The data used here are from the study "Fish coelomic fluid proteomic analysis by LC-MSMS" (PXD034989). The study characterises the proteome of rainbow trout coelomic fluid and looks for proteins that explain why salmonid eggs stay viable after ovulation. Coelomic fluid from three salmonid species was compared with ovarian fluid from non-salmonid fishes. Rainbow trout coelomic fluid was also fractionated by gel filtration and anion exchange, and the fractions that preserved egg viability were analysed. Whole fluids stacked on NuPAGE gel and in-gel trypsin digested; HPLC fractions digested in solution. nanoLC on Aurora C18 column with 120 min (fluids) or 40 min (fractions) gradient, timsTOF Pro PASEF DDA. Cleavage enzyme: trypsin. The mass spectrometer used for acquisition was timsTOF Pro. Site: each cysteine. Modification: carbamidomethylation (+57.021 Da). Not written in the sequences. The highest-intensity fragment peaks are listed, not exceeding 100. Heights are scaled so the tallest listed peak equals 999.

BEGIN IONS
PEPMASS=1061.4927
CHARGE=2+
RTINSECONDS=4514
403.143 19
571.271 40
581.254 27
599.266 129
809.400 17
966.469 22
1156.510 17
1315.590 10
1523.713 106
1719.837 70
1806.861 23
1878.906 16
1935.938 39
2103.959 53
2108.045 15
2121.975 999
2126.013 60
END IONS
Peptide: GEESPVPLSEMPASCGFSLK
Estimated probability: 90%
Mods: only the fixed ones
Theoretical neutral mass: 2120.9758 Da
Intensity explained: 88%
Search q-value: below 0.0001
Measured neutral mass: 2120.971 Da
Fragment ions: 2121.98 precursor | 599.27 b6 | 1523.71 y14 | 1719.84 y16 | 571.27 a6 | 581.25 b6-H2O | 1806.86 y17 | 966.47 y9 | 403.14 b4 | 809.40 b8 | 1156.51 b11